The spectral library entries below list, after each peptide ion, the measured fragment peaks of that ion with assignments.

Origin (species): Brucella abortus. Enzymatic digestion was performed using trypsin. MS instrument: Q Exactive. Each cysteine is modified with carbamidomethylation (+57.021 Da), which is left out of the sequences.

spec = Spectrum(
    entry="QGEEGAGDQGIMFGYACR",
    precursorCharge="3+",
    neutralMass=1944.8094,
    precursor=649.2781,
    peaks=[(120.081,37,"imm. F"),(136.076,6,"imm. Y"),(157.097,3),(175.120,16,"y(1)"),(185.091,3),(213.087,4),(233.166,4),(251.122,15),(274.188,3),(308.172,5),(318.123,5,"y(2)-NH3"),(335.150,3,"y(2)"),(336.140,3,"internal-MFG"),(393.265,4),(406.187,17,"y(3)"),(421.259,26),(426.165,3,"b(4)-H2O"),(456.178,12),(465.186,5),(555.214,4),(569.253,22,"y(4)"),(571.339,4),(572.234,5,"b(6)"),(626.273,93,"y(5)"),(629.256,3,"b(7)"),(726.273,11,"b(8)-H2O"),(733.914,6),(773.342,79,"y(6)"),(775.340,6),(894.315,5),(904.382,100,"y(7)"),(911.364,19),(912.348,24),(913.333,5),(929.362,31,"b(10)"),(1017.464,4,"y(8)"),(1024.437,5,"b(11)-H2O"),(1042.441,12,"b(11)"),(1074.493,13,"y(9)"),(1199.589,4)]
)
Reliability: 99%